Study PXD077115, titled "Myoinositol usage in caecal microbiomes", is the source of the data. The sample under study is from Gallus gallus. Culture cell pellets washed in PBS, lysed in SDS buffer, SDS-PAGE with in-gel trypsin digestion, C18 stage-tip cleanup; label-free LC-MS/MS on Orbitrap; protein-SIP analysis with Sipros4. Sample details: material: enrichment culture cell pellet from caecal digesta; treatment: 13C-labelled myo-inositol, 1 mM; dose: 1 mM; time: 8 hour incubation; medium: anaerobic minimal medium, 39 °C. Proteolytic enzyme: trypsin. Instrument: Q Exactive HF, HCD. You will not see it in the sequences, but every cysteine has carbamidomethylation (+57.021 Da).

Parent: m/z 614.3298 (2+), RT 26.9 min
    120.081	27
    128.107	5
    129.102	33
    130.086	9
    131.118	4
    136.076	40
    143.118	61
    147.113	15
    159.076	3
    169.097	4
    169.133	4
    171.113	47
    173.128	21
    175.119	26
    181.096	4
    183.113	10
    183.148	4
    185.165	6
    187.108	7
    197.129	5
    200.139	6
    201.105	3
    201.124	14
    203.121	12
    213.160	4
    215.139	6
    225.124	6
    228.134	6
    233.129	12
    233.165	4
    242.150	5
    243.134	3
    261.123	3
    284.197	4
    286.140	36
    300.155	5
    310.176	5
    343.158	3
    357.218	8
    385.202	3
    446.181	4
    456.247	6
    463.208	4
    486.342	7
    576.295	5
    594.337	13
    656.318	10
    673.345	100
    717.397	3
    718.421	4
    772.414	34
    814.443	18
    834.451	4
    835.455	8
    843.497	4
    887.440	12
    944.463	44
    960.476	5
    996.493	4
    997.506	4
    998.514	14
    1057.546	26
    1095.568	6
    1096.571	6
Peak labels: y1 (175.119) | y3 (463.208) | y4 (576.295) | y5 (673.345) | y6 (772.414) | y7 (887.440) | y8 (944.463) | y9 (1057.546) | b2 (171.113) | b3 (284.197) | b5 (456.247) | y3-NH3 (446.181) | y5-NH3 (656.318) | a2 (143.118) | internal VP-CO (169.133) | internal VL-CO (185.165) | internal VP (197.129) | internal VL (213.160) | internal LGD (286.140)
Candidates:
1. AVLGDVPLCQR	0.99
Calculated monoisotopic mass: 1226.6441 Da; Precursor mass error: +0.7 ppm; Matched intensity: 53%; Residues the ladder does not order: A1-V2, C9-Q10